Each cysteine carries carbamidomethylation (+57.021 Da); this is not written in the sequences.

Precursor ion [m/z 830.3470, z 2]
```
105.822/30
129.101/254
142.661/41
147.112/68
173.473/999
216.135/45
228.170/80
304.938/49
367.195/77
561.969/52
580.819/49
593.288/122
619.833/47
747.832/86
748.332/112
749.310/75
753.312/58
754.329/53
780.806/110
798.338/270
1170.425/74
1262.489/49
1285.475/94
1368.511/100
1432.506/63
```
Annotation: 147.112 [y1], 367.195 [y3], 593.288 [y5], 753.312 [y6], 1285.475 [y10], 1432.506 [y11], 780.806 [y12^2+], 228.170 [b2], 129.101 [y1-H2O], 1368.511 [y11-CH4SO], 798.338 [precursor-CH4SO^2+]
Potential peptides:
1. VKM[+15.9949]DCQECPEGYK [near certain, 99%]
Modified residues: oxidation on M3
Formula: C67H106N18O25S3
Calculated mass: 1658.6739 Da
Backbone bonds with an ion: 7 of 12

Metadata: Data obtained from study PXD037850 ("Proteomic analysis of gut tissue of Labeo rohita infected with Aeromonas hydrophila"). The sample analysed here came from Labeo rohita. Sample details: material: intestine tissue; treatment: vehicle (PBS injection); time: 48 hours post infection. Peptides were produced with trypsin as the protease. Acquisition details: instrument Orbitrap Fusion, fragmentation HCD.